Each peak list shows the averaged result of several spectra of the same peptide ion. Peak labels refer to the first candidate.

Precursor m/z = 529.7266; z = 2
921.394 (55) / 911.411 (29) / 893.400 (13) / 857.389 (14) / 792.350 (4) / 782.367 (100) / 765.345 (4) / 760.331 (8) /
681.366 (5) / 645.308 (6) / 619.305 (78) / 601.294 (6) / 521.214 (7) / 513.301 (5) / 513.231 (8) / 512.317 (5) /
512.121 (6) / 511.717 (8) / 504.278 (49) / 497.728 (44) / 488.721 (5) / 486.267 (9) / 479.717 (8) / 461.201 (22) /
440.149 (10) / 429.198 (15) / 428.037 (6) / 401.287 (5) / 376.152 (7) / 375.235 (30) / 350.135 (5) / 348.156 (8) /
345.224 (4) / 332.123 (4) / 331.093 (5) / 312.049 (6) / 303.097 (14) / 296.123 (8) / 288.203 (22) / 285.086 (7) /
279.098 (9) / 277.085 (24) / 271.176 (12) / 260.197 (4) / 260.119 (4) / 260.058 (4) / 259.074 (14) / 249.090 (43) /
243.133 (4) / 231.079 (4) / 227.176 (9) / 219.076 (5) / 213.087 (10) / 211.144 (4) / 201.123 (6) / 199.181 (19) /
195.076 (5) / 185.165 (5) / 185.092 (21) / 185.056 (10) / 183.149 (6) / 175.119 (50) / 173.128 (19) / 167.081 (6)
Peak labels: 175.119: y(1), 288.203: y(2), 375.235: y(3), 504.278: y(4), 619.305: y(5), 782.367: y(6), 911.411: y(7), 277.085: b(2), 440.149: b(3), 271.176: y(2)-NH3, 486.267: y(4)-H2O, 601.294: y(5)-H2O, 765.345: y(6)-NH3, 893.400: y(7)-H2O, 213.087: b(2)-CH4SO, 259.074: b(2)-H2O, 376.152: b(3)-CH4SO, 249.090: a(2), 497.728: precursor-CH4SO²⁺, 521.214: precursor-NH3²⁺, 173.128: int(SL-CO), 201.123: int(SL), 279.098: int(YD)
Candidate peptides:
#1 M[+15.9949]EYDESLR (99%)
Theoretical neutral mass: 1057.4386 Da
Backbone bonds with an ion: 7 of 7
Protein: Small ribosomal subunit protein uS9 (rpsI, P0A7X3)
Residues: 88-95
Species: Escherichia coli

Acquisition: Source species: Escherichia coli. Peptide fragmentation: HCD.